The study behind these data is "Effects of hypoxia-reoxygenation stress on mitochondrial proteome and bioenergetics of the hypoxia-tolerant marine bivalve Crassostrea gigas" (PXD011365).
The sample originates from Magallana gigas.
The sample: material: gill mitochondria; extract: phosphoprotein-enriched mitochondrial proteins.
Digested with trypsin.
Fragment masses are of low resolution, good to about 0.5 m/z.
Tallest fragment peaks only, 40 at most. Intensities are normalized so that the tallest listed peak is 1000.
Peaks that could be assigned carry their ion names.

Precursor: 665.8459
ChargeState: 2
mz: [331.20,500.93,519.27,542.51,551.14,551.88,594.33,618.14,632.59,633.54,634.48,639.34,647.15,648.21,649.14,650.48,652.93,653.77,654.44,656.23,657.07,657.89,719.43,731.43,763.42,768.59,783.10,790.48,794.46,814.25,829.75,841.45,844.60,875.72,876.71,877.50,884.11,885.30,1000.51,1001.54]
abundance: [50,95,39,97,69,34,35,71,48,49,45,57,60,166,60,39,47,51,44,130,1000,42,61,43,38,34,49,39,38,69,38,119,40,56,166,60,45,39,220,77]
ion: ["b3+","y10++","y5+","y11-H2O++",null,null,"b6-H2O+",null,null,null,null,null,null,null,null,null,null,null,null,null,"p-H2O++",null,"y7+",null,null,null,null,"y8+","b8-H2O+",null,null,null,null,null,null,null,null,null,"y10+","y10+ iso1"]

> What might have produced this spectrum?
DNTPLATVTGDVK
Match confidence: high, 99%

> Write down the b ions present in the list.
b3.